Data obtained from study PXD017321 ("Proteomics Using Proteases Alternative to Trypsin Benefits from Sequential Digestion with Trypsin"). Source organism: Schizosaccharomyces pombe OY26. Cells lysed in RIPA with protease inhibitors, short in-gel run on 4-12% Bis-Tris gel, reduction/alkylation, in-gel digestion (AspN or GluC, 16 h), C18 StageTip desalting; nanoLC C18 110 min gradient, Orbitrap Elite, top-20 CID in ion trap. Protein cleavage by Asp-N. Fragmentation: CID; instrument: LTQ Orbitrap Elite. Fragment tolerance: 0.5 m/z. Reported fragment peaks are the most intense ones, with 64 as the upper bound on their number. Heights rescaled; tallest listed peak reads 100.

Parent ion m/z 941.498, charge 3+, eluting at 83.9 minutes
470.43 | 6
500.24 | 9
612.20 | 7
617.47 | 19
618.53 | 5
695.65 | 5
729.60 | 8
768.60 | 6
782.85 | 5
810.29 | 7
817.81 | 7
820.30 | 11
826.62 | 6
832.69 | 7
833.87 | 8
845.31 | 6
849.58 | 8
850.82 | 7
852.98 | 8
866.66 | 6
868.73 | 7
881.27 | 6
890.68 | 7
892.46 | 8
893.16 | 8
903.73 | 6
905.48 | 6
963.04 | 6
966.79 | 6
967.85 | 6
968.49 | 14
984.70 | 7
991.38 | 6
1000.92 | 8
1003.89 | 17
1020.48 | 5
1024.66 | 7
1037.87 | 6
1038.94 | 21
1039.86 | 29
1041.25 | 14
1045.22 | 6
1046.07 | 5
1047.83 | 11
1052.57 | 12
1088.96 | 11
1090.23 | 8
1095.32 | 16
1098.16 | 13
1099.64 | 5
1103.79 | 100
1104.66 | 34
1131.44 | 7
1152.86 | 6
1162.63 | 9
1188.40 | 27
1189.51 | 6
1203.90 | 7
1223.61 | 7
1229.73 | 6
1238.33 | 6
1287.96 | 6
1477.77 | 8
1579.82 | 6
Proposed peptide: DAELAKTPSAPAAALKKAAEAAEPATVTE
Probability correct: 99%
Calculated monoisotopic mass: 2821.4709 Da
Cleavages seen: 10 of 28
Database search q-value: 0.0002
Species: Schizosaccharomyces pombe
Assigned peaks: [(500.24, "b5"), (617.47, "y6"), (618.53, "y6 13C"), (729.60, "b7"), (826.62, "b8"), (832.69, "b17++"), (968.49, "b20++"), (984.70, "b10"), (1003.89, "b21++"), (1038.94, "y22-H2O++ or b22++"), (1047.83, "y22++"), (1098.16, "y23++"), (1103.79, "b23++"), (1238.33, "b26++")]